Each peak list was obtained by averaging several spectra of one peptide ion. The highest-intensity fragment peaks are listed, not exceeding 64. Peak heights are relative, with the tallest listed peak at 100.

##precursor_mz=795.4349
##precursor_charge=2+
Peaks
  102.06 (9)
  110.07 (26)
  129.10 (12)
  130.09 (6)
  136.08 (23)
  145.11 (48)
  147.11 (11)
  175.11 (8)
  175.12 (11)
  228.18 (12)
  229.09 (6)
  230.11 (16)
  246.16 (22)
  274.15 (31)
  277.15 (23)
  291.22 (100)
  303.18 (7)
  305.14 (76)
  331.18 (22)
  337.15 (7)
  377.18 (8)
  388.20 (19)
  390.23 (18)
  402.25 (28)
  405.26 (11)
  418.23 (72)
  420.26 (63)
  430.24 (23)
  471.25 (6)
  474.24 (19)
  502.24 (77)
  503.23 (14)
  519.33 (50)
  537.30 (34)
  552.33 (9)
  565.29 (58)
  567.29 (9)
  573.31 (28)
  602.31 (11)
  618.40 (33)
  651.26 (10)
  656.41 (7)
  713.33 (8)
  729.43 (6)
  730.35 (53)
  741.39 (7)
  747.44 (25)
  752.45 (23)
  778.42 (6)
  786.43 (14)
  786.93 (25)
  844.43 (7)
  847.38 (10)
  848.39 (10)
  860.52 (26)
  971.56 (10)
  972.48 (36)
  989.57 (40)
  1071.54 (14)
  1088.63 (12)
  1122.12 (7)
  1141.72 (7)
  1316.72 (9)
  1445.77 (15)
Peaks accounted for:
  291.22 y1
  420.26 y2
  519.33 y3
  618.40 y4
  747.44 y5
  860.52 y6
  989.57 y7
  1088.63 y8
  1316.72 y10
  274.15 b1
  388.20 b2
  502.24 b3
  730.35 b5
  972.48 b7
  1071.54 b8
  402.25 y2-H2O
  729.43 y5-H2O
  971.56 y7-H2O
  713.33 b5-NH3
  246.16 a1
  474.24 a3
  786.43 parent-H2O²⁺
  786.93 parent-NH3²⁺
  229.09 internal-NN
  471.25 internal-VELE
  102.06 imm(E)
  145.11 intact tag
Candidates:
- (itraq4)-ENNVELEVVEK(itraq4) | 0.99
Formula: C63[13C]6H116N16[15N]2O24 | Share of listed intensity explained: 54% | Bond coverage: 10 of 10 | Residues the ladder does not order: none

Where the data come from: Sample: Plasmodium falciparum. Which fragmentation method? HCD.